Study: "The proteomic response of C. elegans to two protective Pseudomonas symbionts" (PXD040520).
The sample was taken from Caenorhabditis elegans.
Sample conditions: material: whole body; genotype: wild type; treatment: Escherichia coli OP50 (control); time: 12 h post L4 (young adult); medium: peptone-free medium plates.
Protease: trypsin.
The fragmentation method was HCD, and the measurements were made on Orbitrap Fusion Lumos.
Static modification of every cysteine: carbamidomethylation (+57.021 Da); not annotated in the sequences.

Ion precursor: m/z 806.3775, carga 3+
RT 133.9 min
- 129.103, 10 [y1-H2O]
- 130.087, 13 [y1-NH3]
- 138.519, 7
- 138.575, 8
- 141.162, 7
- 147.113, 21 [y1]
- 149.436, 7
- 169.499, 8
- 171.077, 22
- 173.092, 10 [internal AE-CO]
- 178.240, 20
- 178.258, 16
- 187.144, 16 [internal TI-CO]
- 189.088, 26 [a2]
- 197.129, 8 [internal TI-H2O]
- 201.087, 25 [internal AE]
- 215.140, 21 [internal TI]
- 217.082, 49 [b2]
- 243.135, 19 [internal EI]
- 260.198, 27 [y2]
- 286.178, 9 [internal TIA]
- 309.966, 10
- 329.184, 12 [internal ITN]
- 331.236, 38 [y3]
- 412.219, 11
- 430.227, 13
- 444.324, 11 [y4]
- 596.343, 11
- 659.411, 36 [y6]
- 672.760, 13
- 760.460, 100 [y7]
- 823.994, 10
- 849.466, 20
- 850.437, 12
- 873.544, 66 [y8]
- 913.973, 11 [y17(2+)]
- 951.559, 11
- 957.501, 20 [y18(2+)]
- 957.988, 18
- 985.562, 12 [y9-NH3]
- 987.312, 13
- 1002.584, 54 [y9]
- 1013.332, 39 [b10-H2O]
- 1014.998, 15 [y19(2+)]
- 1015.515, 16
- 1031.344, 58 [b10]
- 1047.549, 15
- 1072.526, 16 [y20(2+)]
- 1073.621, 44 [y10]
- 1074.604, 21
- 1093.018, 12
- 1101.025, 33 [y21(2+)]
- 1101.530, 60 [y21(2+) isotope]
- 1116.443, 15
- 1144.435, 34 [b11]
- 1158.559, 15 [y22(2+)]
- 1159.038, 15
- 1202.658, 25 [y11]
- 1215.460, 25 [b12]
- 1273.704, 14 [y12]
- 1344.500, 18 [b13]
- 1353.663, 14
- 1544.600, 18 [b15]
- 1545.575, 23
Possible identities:
1. TDGDDSETSTIAEAEITNTIALK + a sodium ion in place of a proton (+21.982 Da) (site open) (probable)
Species: Caenorhabditis elegans; Measured neutral mass: 2416.111 Da